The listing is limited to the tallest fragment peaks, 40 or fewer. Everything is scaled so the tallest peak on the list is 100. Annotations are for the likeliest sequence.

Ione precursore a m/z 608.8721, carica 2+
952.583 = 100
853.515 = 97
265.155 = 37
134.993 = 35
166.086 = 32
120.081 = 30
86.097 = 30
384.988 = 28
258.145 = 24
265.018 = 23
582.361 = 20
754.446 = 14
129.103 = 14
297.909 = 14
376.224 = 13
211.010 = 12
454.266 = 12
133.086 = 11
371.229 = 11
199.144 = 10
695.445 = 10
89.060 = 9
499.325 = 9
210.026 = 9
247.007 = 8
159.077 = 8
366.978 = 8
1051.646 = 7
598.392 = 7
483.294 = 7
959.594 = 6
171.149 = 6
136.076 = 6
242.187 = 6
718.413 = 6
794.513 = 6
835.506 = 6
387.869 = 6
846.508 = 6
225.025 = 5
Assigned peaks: 952.583 (b10+), 853.515 (b9+), 265.155 (y2+), 166.086 (y1+), 120.081 (imm. F), 86.097 (imm. L/I), 258.145 (b3+), 754.446 (b8+), 454.266 (internal-PGTVV), 371.229 (b4+), 199.144 (internal-VV), 499.325 (b5+), 159.077 (b2+), 1051.646 (b11+), 959.594 (y9+), 171.149 (internal-VV-CO), 242.187 (internal-LK), 718.413 (y7+), 835.506 (b9-H2O+), 846.508 (y8+)
Peptide matches:
1. TGVLKPGTVVVF (99%)
Precursor error: +5.7 ppm; Explained intensity: 65%; Bonds covered: 8 of 11; Protein: Elongation factor 1-alpha (GEV33_003475, A0A8J6HPS7); Observed mass: 1215.730 Da; Stretches of unproven order: T1-G2, P6-T8

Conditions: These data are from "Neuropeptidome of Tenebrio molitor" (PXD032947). Source organism: Tenebrio molitor. The analysis was done without digesting the sample with a protease. Measurements were performed with Q Exactive as the instrument.